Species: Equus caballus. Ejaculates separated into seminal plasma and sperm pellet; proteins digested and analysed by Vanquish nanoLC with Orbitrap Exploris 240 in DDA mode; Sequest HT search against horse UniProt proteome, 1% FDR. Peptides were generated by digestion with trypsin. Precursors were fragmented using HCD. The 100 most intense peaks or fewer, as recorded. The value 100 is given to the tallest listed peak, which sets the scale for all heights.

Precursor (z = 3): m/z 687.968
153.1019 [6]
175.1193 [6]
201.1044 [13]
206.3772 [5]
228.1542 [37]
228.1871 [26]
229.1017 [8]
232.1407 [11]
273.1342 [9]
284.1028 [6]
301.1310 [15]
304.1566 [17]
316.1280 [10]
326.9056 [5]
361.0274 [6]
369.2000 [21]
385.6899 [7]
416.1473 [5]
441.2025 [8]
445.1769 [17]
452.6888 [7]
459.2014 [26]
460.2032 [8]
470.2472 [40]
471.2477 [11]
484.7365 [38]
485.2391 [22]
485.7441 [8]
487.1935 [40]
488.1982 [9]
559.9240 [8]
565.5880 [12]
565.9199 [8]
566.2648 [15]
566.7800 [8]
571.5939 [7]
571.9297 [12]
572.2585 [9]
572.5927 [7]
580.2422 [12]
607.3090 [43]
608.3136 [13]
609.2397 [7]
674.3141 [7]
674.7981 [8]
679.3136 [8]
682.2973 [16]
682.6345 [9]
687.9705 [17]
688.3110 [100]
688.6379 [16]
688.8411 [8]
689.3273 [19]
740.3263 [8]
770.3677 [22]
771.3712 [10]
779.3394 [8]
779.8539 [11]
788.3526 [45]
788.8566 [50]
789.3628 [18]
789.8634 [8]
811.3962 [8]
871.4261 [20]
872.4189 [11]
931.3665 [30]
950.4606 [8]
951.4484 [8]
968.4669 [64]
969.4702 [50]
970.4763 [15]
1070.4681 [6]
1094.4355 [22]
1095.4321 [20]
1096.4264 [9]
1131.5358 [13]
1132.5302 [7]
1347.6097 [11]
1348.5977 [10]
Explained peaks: 175.1193 -> y1 +R, 232.1407 -> y2 +G, 369.2000 -> y3 +H, 470.2472 -> y4 +T, 607.3090 -> y5 +H, 304.1566 -> y5(2+), 770.3677 -> y6 +Y, 385.6899 -> y6(2+), 871.4261 -> y7 +T, 968.4669 -> y8 +P, 484.7365 -> y8(2+), 1131.5358 -> y9 +Y, 566.2648 -> y9(2+), 1347.6097 -> y11 +SE, 674.3141 -> y11(2+), 788.3526 -> y13(2+) +PM, 571.5939 -> y14(3+) +H, 487.1935 -> b4, 931.3665 -> b8, 1094.4355 -> b9 +Y, 950.4606 -> y8-H2O, 951.4484 -> y8-NH3, 779.3394 -> y13-H2O(2+), 779.8539 -> y13-NH3(2+), 459.2014 -> a4, 682.2973 -> prec-NH3(3+), 687.9705 -> prec(3+), 201.1044 -> internal-PM-CO, 229.1017 -> internal-PM, 273.1342 -> internal-YH-CO, 301.1310 -> internal-YH, 445.1769 -> internal-PMSE, 460.2032 -> a4 iso1, 471.2477 -> y4 iso1, 485.2391 -> y8(2+) iso1, 485.7441 -> y8(2+) iso2, 488.1982 -> b4 iso1, 571.9297 -> y14(3+) iso1, 608.3136 -> y5 iso1, 682.6345 -> prec-NH3(3+) iso1, 771.3712 -> y6 iso1, 788.8566 -> y13(2+) iso1, 789.3628 -> y13(2+) iso2, 789.8634 -> y13(2+) iso3, 969.4702 -> y8 iso1, 970.4763 -> y8 iso2, 1095.4321 -> b9 iso1, 1096.4264 -> b9 iso2, 1132.5302 -> y9 iso1
Candidate: DAYHPMSEYPTYHTHGR
Match confidence: firm
Monoisotopic mass: 2060.8799 Da
Backbone bonds with an ion: 12 of 16
From protein: Mucin-1 (MUC1, A0A9L0TKZ3)
Residues: 767-783